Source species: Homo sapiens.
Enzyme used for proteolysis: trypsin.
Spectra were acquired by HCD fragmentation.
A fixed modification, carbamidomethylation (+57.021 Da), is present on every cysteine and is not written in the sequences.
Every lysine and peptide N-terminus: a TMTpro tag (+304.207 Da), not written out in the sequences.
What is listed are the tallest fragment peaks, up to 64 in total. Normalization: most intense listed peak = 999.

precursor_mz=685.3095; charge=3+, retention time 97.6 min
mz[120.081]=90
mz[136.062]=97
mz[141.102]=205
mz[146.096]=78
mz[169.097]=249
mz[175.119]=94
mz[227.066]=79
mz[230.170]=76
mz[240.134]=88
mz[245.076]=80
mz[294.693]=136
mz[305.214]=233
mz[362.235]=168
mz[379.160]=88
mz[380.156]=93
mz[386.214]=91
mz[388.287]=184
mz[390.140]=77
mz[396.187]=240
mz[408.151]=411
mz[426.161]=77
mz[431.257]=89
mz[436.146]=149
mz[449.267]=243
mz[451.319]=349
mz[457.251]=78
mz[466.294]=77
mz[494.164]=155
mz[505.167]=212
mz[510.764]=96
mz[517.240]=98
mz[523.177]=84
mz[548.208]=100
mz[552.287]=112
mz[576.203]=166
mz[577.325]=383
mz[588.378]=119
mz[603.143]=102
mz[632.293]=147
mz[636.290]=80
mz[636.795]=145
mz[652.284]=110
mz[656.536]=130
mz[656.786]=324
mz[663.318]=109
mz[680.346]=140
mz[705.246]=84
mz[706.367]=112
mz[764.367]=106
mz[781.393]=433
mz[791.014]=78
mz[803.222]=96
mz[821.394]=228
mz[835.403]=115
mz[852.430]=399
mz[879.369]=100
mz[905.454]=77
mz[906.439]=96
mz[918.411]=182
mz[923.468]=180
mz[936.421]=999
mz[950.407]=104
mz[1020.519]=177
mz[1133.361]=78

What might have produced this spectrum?
GSQEDDPAATQRPPS[Phospho]N (prob. 99%)

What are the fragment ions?
m/z 141.102: int. PA-CO
m/z 169.097: int. PA
m/z 227.066: int. ED-H2O
m/z 240.134: int. PAA
m/z 245.076: int. ED
m/z 305.214: tag ion
m/z 362.235: b1
m/z 386.214: int. TQR
m/z 396.187: y4-H3PO4
m/z 431.257: b2-H2O
m/z 449.267: b2
m/z 457.251: int. ATQR
m/z 494.164: y4
m/z 510.764: y10-H3PO4²⁺
m/z 552.287: y5-H3PO4
m/z 577.325: b3
m/z 680.346: y6-H3PO4
m/z 706.367: b4
m/z 781.393: y7-H3PO4
m/z 821.394: b5
m/z 852.430: y8-H3PO4
m/z 879.369: y7
m/z 918.411: b6-H2O
m/z 923.468: y9-H3PO4
m/z 936.421: b6
m/z 950.407: y8
m/z 1020.519: y10-H3PO4

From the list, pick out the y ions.
y4, y7 and y8.